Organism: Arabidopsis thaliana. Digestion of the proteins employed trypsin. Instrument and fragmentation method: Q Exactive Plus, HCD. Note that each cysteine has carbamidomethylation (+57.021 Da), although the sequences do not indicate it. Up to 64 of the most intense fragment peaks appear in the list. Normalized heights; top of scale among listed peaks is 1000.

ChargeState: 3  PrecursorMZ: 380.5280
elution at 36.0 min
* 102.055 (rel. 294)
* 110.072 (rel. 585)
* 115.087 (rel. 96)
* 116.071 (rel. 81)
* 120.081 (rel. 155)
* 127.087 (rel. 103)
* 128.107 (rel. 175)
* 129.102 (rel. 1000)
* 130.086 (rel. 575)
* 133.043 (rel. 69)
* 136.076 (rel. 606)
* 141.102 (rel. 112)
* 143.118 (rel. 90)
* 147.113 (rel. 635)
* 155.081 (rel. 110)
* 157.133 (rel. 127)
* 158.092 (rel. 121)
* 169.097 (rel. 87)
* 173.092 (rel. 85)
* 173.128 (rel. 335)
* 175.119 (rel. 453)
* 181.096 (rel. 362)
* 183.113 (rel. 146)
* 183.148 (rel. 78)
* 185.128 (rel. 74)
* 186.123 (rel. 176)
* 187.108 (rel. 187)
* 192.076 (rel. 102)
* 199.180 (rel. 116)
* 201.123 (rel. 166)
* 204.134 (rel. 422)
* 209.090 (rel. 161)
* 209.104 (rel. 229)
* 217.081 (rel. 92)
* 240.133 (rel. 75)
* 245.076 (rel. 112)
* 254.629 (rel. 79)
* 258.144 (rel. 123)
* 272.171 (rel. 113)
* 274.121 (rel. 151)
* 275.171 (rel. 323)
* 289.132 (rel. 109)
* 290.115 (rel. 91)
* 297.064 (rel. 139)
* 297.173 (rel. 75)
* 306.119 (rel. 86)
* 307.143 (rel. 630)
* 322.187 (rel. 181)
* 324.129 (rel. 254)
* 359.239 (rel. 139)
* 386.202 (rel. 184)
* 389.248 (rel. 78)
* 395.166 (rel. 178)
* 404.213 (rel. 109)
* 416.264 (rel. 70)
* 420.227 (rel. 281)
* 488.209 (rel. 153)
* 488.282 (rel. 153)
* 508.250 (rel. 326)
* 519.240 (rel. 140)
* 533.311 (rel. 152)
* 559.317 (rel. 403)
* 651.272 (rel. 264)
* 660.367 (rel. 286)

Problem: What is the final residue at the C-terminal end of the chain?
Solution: K = lysine.

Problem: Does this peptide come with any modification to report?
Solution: Nope.

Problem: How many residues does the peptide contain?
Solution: Its length is 11 residues.

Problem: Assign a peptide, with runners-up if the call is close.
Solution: LAHADIDEAGK
Conf.: 0.99
Other contenders: none found

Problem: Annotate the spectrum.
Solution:
147.113 → y1
204.134 → y2
275.171 → y3
404.213 → y4
519.240 → y5
185.128 → b2
322.187 → b3
508.250 → b5
254.629 → b5++
129.102 → y1-H2O
130.086 → y1-NH3
186.123 → y2-H2O
187.108 → y2-NH3
258.144 → y3-NH3
386.202 → y4-H2O
157.133 → a2
324.129 → int(HAD)
395.166 → int(AHAD)
102.055 → imm(E)
110.072 → imm(H)

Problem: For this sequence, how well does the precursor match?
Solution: With a calculated m/z of 380.5279, the error comes to +0.3 ppm.